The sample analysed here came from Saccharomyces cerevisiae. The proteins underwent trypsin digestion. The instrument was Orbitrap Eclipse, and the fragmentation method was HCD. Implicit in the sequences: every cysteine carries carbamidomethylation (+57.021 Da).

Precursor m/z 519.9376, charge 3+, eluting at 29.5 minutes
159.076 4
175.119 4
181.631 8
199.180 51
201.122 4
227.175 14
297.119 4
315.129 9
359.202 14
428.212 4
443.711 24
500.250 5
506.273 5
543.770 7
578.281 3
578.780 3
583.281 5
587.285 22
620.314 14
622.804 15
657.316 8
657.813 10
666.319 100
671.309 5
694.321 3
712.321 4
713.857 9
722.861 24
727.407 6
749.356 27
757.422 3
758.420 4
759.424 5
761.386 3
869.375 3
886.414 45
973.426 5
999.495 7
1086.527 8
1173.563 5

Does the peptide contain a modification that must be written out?
No reportable modification.

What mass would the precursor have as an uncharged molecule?
M = (m/z − 1.00728) × 3 = 1556.791 Da.

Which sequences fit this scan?
ILSASSIHENFPSR
Confidence: high

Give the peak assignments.
175.12,y(1)
359.20,y(3)
506.27,y(4)
620.31,y(5)
749.36,y(6)
886.41,y(7)
443.71,y(7) 2+
999.50,y(8)
500.25,y(8) 2+
1086.53,y(9)
543.77,y(9) 2+
1173.56,y(10)
587.29,y(10) 2+
622.80,y(11) 2+
666.32,y(12) 2+
722.86,y(13) 2+
227.18,b(2)
578.28,y(10)-H2O 2+
657.32,y(12)-H2O 2+
713.86,y(13)-H2O 2+
199.18,a(2)
159.08,int. SA
201.12,int. LS
578.78,y(10)-H2O 2+ iso1
657.81,y(12)-H2O 2+ iso1

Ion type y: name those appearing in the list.
y1, y3, y4, y5, y6, y7, y8, y9, y10, y11, y12 and y13.